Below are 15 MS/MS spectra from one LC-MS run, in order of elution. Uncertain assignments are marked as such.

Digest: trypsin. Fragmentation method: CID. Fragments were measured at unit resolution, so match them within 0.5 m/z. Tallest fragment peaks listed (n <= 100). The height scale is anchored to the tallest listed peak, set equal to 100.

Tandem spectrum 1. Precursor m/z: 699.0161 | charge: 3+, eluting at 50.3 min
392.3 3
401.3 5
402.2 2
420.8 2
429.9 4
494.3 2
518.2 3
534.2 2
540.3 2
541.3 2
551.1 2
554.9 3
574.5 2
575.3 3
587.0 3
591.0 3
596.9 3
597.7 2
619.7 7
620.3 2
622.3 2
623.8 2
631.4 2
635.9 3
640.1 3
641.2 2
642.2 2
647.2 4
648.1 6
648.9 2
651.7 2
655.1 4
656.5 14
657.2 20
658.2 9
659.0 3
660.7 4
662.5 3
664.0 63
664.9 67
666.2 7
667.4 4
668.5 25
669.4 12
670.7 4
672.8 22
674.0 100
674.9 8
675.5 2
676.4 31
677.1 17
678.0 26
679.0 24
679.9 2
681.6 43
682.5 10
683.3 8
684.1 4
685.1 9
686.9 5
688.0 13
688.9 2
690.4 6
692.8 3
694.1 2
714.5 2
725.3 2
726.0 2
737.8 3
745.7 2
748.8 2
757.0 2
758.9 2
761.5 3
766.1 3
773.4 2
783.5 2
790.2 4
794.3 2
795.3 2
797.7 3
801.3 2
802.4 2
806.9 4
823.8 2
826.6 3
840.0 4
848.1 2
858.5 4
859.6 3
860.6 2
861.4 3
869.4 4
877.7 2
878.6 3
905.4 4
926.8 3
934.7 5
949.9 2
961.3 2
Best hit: (cam)-GILNQHQFLEGPEGTGNAR
Posterior probability: 40%
Fragment annotation: 518.2: y5, 575.3: y6, 801.3: y8, 858.5: y9, 859.6: y9 13C

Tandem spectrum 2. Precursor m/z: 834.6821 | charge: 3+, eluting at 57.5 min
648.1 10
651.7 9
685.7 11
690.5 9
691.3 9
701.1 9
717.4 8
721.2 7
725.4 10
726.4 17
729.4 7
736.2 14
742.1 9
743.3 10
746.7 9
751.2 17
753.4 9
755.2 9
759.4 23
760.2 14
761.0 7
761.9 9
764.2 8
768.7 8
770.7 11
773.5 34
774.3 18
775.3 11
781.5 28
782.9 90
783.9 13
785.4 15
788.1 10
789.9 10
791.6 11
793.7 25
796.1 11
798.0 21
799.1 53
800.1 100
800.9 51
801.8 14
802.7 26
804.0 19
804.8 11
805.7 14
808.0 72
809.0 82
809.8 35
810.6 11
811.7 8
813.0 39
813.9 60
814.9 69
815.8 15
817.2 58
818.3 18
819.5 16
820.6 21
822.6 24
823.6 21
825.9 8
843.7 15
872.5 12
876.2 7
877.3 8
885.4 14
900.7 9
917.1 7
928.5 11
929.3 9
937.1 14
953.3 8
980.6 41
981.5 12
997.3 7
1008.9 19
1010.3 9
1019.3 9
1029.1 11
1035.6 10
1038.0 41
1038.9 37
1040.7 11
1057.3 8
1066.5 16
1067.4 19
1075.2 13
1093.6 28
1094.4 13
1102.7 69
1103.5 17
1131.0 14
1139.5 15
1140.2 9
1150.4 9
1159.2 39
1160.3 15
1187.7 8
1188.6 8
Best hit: (cam)-AGLEDSEEDVEEAEVEAEDKDH
Posterior probability: 15%
Close rivals: AGLE(cam)DSEEDVEEAEVEAEDKDH - 10%; AGLED(cam)SEEDVEEAEVEAEDKDH - 5%
Same sequence; the site is what is uncertain.
Fragment annotation, taking the likeliest candidate: 759.4: b7, 808.0: y14++, 872.5: y15++, 937.1: y16++, 980.6: y17++, 1038.0: y18++, 1102.7: y19++, 1159.2: y20++, 1187.7: y21++

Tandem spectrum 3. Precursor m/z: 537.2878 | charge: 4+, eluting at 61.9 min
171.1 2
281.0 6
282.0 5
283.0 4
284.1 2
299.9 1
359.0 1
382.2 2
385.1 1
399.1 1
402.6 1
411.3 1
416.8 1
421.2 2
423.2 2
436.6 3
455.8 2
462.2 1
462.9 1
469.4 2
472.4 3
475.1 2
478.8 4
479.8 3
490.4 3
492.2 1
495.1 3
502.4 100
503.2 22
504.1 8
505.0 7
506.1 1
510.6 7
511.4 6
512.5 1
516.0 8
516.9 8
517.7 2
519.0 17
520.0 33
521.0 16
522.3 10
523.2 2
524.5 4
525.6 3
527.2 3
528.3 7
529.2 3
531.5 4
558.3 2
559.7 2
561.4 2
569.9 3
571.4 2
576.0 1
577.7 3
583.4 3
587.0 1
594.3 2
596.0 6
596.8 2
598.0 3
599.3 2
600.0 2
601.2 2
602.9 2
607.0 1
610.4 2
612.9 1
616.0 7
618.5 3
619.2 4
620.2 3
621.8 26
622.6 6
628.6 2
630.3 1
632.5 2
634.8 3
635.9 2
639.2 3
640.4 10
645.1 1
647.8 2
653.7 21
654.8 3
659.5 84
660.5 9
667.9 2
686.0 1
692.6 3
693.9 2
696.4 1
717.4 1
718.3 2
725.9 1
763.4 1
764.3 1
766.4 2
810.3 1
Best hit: GLIDEANQDFTNRINK(cam)LK
Posterior probability: 60%
Close rivals: GLIDEANQDFTNRINKLK(cam) - 5%
Same sequence; the site is what is uncertain.
Fragment annotation, taking the likeliest candidate: 171.1: b2, 522.3: y8++, 528.3: b5, 529.2: b5 13C, 621.8: y15+++, 659.5: y16+++ or b12++

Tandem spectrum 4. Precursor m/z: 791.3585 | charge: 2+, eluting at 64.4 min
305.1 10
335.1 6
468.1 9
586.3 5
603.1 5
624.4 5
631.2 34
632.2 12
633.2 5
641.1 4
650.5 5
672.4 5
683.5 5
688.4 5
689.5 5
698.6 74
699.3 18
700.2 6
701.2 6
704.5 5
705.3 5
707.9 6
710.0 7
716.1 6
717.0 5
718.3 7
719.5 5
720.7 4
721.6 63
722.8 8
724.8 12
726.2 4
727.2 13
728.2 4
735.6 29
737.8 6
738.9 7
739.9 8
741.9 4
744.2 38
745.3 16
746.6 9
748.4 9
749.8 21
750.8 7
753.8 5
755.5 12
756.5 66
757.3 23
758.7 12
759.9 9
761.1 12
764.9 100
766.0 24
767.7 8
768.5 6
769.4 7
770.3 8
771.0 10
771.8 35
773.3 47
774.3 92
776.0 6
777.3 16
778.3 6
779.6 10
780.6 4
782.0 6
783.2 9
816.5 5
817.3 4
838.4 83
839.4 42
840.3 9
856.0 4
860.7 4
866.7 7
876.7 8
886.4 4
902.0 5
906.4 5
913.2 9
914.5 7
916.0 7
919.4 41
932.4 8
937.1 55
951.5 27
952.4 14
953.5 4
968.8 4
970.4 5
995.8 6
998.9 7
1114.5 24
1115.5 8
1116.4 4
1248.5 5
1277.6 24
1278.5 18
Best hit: (cam)-SC(cam)YYLPC(cam)FVTSK
Posterior probability: 35%
Fragment annotation: 305.1: b2, 335.1: y3, 468.1: b3, 603.1: a4, 631.2: b4, 632.2: b4 13C, 726.2: b5-H2O, 744.2: b5, 745.3: b5 13C, 838.4: y7, 839.4: y7 13C, 951.5: y8, 952.4: y8 13C, 1114.5: y9, 1115.5: y9 13C, 1277.6: y10, 1278.5: y10 13C

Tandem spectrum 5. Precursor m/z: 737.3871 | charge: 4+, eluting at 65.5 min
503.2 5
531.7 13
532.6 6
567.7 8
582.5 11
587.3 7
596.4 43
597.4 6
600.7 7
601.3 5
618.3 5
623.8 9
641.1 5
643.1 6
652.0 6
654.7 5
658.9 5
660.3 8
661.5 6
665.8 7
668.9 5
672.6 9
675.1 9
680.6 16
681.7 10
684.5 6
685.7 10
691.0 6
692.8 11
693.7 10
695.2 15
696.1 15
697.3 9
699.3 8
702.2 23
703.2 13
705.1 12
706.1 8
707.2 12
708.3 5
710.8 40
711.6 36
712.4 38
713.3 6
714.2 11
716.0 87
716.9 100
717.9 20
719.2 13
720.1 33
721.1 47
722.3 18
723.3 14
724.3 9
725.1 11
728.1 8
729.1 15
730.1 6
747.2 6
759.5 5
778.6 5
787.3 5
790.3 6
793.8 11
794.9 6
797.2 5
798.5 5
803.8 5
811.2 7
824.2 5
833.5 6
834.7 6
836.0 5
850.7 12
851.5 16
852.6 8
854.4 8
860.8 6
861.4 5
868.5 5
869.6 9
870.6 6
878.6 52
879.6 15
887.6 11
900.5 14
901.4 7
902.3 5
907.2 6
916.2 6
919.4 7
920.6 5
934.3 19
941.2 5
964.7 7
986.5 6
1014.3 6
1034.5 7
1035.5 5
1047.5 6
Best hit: RLEGELVAH(cam)EPAVQNVLDTAESLRDK
Posterior probability: 35%
Close rivals: RLEGELVAHE(cam)PAVQNVLDTAESLRDK - 25%; (cam)-RLEGELVAHEPAVQNVLDTAESLRDK - 10%
Same sequence; the site is what is uncertain.
Fragment annotation, taking the likeliest candidate: 596.4: b10++, 618.3: y5, 710.8: b19+++, 721.1: b13-H2O++, 868.5: b8, 878.6: y16++, 900.5: b16++

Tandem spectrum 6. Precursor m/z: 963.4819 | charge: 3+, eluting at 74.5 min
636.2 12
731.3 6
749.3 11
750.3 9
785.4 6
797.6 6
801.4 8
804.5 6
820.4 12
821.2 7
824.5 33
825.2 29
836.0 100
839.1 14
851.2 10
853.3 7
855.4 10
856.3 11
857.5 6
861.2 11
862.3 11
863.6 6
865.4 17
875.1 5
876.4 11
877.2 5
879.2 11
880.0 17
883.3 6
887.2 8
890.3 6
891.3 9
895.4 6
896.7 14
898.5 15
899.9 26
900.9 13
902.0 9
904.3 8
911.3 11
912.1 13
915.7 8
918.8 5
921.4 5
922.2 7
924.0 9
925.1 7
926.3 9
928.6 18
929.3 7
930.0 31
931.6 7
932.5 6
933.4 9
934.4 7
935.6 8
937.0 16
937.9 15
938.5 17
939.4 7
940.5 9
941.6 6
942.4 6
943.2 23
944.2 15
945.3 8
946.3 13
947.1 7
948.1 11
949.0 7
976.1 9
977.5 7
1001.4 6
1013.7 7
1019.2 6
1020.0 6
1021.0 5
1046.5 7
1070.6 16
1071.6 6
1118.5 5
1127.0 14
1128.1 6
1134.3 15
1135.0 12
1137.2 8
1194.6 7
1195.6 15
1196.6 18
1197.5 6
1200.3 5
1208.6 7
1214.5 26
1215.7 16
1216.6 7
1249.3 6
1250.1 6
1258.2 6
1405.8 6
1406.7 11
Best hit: FFYSDQNVDSRDPVQLN(deam)LLYVQAR
Posterior probability: 85%
Close rivals: FFYSDQNVDSRDPVQ(deam)LNLLYVQAR - 5%
Same sequence; the site is what is uncertain.
Calculated mass: 2887.4141 Da | Matched intensity: 18%
Fragment annotation, taking the likeliest candidate: 636.2: y5, 749.3: y6, 836.0: b14++, 899.9: b15++, 977.5: y8, 1001.4: b8, 1070.6: b18++, 1127.0: b19++, 1208.6: b20++, 1258.2: b21++

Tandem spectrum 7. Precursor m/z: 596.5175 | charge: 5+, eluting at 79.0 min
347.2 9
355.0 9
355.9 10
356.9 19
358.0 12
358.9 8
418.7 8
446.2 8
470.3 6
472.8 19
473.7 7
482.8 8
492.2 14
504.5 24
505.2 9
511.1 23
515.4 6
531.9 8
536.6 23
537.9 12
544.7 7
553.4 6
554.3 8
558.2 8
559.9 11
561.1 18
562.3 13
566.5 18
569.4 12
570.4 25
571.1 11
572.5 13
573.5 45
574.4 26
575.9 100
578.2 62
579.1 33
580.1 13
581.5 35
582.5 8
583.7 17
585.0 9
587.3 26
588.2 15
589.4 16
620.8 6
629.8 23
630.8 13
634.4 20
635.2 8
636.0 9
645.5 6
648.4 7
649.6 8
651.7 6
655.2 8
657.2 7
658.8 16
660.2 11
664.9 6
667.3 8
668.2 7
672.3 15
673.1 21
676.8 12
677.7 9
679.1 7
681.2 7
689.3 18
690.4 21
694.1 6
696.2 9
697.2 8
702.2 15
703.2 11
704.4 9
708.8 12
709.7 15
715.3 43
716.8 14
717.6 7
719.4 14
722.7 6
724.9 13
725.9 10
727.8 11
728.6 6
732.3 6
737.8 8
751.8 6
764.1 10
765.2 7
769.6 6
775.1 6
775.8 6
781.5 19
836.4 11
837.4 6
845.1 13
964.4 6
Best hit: (cam)-VHTAFERELHLLGVQVQQFQDVATR
Posterior probability: 40%
Close rivals: VHTAFERELH(cam)LLGVQVQQFQDVATR - 10%; VH(cam)TAFERELHLLGVQVQQFQDVATR - 5%
Same sequence; the site is what is uncertain.
Fragment annotation, taking the likeliest candidate: 347.2: y3, 446.2: y4, 689.3: y6, 715.3: b18+++, 836.4: y7, 837.4: y7 13C, 964.4: y8

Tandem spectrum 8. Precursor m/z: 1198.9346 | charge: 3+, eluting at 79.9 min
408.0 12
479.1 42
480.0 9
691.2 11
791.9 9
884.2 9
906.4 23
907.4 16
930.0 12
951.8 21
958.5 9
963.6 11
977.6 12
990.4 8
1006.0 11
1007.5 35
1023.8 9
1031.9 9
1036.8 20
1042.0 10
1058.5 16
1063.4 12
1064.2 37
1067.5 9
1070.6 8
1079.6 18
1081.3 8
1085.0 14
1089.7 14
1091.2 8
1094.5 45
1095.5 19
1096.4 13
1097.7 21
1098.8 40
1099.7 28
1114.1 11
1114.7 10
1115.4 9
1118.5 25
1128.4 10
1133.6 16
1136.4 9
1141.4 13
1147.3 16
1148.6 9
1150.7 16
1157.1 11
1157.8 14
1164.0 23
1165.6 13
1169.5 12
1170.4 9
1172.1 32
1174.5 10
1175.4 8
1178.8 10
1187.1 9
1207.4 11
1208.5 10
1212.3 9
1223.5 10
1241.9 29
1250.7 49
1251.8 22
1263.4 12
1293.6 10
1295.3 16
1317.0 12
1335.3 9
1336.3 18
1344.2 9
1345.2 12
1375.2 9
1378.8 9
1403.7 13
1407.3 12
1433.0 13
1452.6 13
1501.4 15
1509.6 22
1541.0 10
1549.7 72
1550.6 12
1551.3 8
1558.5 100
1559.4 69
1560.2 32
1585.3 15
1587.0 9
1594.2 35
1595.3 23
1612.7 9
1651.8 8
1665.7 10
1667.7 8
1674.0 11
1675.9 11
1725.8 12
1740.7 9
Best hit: SVAQRTEDSGLQTQVIAAATQC(cam)ALSTSQLVAC(cam)TK at M+1
Posterior probability: 75%
Close rivals: SVAQRTEDSGLQTQVIAAATQ(deam)C(cam)ALSTSQLVAC(cam)TK - 5%
The 1 Da shift has two readings: isotope or deamidation.
Fragment annotation, taking the likeliest candidate: 408.0: y3, 479.1: y4, 480.0: y4 13C, 691.2: y6, 906.4: y8, 907.4: y8 13C, 1007.5: y9, 1094.5: y10, 1095.5: y10 13C, 1250.7: b24++, 1558.5: b30++, 1594.2: b31++, 1667.7: y15, 1674.0: b32++

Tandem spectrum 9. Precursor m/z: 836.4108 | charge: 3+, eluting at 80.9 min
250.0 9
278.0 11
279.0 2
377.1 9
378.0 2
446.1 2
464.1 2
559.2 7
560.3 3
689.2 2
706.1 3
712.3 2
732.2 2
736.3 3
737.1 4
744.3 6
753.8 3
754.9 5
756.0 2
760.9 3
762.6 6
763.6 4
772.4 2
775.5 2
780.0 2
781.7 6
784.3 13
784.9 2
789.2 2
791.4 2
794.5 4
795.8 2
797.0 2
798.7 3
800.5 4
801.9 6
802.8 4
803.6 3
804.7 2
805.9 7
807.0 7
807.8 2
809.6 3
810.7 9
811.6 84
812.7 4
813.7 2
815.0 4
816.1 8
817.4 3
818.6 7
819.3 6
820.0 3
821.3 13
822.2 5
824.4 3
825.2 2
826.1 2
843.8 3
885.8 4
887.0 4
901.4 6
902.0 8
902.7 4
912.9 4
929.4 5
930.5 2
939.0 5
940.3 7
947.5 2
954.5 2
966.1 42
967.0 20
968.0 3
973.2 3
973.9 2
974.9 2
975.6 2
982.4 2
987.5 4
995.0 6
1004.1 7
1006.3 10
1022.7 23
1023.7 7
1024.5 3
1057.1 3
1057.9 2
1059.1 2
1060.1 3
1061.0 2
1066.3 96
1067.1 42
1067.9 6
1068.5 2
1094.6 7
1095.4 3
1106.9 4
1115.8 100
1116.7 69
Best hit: (cam)-GYVSLEDYTSFLIDKESENIK
Posterior probability: 35%
Fragment annotation: 250.0: a2, 278.0: b2, 377.1: b3, 378.0: b3 13C, 464.1: b4, 821.3: b7, 822.2: b7 13C, 966.1: y16++, 1022.7: y17++, 1066.3: y18++, 1115.8: y19++

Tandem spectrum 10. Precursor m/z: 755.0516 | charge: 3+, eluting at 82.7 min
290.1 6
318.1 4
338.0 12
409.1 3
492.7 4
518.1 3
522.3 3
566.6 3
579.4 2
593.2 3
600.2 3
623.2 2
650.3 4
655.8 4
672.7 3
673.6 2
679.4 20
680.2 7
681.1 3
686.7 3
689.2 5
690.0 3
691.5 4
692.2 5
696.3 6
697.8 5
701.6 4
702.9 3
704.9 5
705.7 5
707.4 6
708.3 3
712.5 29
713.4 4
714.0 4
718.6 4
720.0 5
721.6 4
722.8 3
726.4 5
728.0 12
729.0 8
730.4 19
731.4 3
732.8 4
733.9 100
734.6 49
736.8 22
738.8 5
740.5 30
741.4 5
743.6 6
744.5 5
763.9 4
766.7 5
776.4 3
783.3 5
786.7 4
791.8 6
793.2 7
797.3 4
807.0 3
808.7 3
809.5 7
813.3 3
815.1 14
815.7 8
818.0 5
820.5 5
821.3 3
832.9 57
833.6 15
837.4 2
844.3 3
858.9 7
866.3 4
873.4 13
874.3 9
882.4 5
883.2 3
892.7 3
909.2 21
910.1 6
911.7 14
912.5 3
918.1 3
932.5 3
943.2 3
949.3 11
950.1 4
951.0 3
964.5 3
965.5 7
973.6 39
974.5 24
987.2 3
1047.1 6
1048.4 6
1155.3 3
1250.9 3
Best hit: (cam)-LFEAEEQDLFRDIQSLPR
Posterior probability: 40%
Fragment annotation: 776.4: b6, 873.4: y14++, 909.2: y15++, 973.6: y16++

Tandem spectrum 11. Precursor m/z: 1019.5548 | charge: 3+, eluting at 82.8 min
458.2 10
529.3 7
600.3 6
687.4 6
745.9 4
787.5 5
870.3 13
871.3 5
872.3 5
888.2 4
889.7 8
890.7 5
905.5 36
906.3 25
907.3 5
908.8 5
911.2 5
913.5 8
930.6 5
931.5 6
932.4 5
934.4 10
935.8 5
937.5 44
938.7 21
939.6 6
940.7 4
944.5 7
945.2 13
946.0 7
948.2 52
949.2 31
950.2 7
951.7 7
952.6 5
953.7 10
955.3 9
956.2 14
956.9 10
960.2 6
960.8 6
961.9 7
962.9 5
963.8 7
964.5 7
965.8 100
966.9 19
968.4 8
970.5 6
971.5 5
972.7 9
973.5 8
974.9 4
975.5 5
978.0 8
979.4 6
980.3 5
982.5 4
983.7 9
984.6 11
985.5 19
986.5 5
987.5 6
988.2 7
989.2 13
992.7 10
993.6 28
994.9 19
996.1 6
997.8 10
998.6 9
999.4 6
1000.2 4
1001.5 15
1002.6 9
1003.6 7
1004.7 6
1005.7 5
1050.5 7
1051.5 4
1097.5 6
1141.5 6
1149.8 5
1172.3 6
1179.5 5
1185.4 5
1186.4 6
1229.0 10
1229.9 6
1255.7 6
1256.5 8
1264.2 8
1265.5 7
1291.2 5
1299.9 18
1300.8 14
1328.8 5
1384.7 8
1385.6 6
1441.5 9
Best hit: LIVQPNTRLEGSEVQLVEYEASAAGLIR at M+1
Posterior probability: 50%
Close rivals: LIVQPNTRLEGSDVQLLEYEASAAGLIR at M+1 - 25%
More than one peptide fits the precursor and some of the fragments.
Fragment annotation, taking the likeliest candidate: 458.2: y4, 529.3: y5, 600.3: y6, 687.4: y7, 905.5: b8-NH3, 937.5: y18-H2O++, 1050.5: y10, 1051.5: y10 13C, 1179.5: y11, 1229.0: b22++, 1299.9: b24++, 1441.5: b27++

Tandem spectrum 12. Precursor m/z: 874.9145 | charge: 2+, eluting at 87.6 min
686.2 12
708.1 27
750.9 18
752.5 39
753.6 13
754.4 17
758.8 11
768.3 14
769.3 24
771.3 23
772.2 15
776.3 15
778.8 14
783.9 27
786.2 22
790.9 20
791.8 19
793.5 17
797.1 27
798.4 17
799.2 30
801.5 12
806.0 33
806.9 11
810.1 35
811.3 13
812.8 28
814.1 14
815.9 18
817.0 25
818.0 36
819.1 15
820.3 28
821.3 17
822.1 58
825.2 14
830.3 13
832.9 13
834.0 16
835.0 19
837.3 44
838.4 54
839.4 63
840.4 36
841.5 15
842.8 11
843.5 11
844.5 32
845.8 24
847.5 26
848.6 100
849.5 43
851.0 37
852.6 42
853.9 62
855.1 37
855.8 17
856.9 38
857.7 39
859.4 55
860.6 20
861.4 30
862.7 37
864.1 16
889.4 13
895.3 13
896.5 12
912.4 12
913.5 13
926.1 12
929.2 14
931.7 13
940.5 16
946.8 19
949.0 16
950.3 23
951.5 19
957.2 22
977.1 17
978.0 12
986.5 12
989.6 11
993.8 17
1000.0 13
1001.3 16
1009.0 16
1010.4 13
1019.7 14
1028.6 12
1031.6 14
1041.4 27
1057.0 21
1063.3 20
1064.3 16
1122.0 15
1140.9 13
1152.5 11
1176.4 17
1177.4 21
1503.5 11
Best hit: (cam)-MGPTELLIEMEDWK
Posterior probability: 25%
Close rivals: M(cam)GPTELLIEMEDWK - 10%
Same sequence; the site is what is uncertain.
Fragment annotation, taking the likeliest candidate: 686.2: b6, 708.1: y5, 752.5: y12++, 799.2: b7, 837.3: y6, 912.4: b8, 950.3: y7, 1041.4: b9, 1063.3: y8, 1064.3: y8 13C, 1176.4: y9, 1503.5: y12

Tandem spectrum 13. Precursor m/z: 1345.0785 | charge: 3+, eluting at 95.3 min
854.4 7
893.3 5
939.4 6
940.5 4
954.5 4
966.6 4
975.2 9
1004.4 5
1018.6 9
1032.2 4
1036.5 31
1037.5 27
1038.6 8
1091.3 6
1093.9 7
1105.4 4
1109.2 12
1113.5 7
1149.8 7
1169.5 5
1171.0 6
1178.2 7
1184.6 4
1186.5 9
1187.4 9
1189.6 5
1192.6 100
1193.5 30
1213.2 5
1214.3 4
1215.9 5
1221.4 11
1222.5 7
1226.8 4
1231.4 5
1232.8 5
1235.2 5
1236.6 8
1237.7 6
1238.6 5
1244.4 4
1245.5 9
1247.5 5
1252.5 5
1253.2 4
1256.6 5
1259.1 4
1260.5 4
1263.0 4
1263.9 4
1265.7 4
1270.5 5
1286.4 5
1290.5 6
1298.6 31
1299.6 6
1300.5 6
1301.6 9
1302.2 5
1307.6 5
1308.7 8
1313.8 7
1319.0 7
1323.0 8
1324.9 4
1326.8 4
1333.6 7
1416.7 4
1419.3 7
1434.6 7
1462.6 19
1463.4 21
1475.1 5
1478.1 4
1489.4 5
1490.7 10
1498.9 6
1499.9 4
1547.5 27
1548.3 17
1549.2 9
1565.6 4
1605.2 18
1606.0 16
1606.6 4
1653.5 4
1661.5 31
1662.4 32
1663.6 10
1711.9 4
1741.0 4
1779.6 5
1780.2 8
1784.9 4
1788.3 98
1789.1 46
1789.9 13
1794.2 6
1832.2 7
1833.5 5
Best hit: LGSLSPGVLDGLSQLQELYLQNNDLKSLPPGLLLPTTK at M+1
Posterior probability: 35%
Close rivals: LGSLSPGVLDGLSQLQELYLQNN(deam)DLKSLPPGLLLPTTK - 25%; LGSLSPGVLDGLSQLQELYLQN(deam)NDLKSLPPGLLLPTTK - 15%; LGSLSPGVLDGLSQLQELYLQ(deam)NNDLKSLPPGLLLPTTK - 5%
Fragment annotation, taking the likeliest candidate: 975.2: y18++ or y26+++, 1018.6: y10-H2O, 1036.5: y10, 1149.8: y11, 1192.6: y33+++, 1236.6: y12, 1237.7: y12 13C, 1298.6: y23++, 1462.6: y26++, 1547.5: y28++ or b29++, 1605.2: y29++, 1661.5: y30++, 1788.3: y33++, 1789.9: b18-H2O

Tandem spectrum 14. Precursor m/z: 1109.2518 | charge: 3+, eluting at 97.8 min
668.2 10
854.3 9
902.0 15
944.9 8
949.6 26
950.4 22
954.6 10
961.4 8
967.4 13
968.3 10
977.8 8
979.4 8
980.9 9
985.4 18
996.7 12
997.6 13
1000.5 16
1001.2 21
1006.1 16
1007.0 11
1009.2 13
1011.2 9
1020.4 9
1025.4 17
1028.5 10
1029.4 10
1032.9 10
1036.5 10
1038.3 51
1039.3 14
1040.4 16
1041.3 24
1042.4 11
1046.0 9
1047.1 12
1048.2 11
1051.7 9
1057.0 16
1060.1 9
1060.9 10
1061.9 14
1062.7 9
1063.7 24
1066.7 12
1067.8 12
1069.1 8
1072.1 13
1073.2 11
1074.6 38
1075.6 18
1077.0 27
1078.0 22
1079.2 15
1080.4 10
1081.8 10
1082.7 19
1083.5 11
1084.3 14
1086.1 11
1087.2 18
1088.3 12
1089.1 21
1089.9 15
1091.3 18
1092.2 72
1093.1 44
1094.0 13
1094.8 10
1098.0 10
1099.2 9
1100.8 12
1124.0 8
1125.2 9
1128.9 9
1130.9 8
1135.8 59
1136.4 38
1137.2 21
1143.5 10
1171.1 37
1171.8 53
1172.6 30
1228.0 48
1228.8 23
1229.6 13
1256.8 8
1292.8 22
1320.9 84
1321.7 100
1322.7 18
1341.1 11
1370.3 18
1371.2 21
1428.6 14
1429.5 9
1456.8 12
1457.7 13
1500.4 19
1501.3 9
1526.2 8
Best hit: LTLSGDVGELASGDLGLDDLDAALNNLEVK(cam)LK
Posterior probability: 10%
Close rivals: LTLSGDVGELASGDLGLDDLDAALNNLE(cam)VKLK - 10%; LTLSGDVGELASGDLGLD(cam)DLDAALNNLEVKLK - 5%; LTLSGDVGELASGDLGLDD(cam)LDAALNNLEVKLK - 5%
Same sequence; the site is what is uncertain.
Fragment annotation, taking the likeliest candidate: 949.6: y17++, 1006.1: y18++, 1038.3: y30+++, 1063.7: y19++, 1092.2: y20++, 1135.8: y21++, 1143.5: b12, 1171.1: y22++, 1228.0: y23++, 1320.9: y25++, 1370.3: y26++, 1428.6: b15, 1429.5: b15 13C

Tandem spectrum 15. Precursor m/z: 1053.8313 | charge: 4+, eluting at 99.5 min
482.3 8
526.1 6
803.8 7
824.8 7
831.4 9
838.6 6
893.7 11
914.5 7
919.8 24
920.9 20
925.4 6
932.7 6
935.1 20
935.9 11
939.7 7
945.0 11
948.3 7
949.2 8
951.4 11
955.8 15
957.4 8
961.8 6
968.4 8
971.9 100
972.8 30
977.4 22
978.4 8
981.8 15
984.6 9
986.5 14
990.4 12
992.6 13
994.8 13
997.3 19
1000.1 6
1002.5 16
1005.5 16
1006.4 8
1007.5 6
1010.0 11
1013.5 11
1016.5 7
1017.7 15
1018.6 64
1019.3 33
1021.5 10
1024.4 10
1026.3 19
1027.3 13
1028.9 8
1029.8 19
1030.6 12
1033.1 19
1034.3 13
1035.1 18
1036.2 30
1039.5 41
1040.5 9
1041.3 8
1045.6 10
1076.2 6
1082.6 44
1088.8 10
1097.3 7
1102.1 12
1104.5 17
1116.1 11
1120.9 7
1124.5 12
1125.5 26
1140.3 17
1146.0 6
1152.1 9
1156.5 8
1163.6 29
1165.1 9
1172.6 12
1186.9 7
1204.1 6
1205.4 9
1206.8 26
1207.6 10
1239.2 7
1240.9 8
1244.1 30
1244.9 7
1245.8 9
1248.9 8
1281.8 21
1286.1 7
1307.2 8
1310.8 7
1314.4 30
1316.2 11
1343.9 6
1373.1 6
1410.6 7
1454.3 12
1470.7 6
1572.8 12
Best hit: unassigned